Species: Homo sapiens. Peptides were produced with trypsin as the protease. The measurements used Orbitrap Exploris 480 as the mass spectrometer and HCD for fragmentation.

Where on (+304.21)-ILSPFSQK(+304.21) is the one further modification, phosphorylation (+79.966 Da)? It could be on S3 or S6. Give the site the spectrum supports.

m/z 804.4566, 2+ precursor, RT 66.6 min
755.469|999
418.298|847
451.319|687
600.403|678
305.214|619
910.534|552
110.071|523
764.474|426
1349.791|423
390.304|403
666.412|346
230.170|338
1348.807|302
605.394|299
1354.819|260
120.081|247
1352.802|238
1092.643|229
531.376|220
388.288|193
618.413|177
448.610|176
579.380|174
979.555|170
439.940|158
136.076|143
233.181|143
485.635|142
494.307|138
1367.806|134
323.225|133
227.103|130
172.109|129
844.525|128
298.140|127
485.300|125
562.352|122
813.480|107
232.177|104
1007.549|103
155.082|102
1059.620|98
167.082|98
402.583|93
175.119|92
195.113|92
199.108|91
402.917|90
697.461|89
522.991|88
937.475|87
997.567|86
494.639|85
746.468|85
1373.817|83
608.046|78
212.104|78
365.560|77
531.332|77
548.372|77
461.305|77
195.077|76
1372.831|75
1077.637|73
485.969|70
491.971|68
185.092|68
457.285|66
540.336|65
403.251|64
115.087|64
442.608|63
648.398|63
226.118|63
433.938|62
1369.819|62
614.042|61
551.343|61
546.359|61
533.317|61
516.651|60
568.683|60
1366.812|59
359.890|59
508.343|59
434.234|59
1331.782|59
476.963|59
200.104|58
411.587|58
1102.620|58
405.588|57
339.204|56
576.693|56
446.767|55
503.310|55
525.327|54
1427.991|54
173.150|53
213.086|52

Agreement with y3 at 666.412, y4 at 813.480 and y5 at 910.534 is found for S3 but not for S6. Modification site S3, peptide (+304.21)-ILS(+79.97)PFSQK(+304.21).

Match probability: 0.99
Peak assignments: 120.081 is imm. F, 305.214 is cleaved tag, 390.304 is a1, 418.298 is b1, 446.767 is y5-H2O++, 451.319 is y1, 562.352 is y2-NH3, 579.380 is y2, 600.403 is b3-H3PO4, 648.398 is y3-H2O, 666.412 is y3, 697.461 is b4-H3PO4, 755.469 is precursor-H3PO4++, 813.480 is y4, 844.525 is b5-H3PO4, 910.534 is y5, 979.555 is y6-H3PO4, 1059.620 is b7-H3PO4, 1092.643 is y7-H3PO4